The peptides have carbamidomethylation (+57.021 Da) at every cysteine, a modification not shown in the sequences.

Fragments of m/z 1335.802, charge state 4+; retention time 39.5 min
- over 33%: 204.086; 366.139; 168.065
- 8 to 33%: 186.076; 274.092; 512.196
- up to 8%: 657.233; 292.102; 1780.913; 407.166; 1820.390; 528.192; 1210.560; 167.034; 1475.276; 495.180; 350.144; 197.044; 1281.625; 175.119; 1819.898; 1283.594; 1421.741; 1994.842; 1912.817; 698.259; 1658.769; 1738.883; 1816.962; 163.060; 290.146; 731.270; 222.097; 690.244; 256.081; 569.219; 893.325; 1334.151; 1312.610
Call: unknown
Measured neutral mass: 5339.179 Da

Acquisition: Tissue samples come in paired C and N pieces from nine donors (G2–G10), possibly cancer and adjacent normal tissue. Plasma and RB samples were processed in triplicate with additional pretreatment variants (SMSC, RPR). The peptides result from digestion with trypsin. Fragmentation by HCD.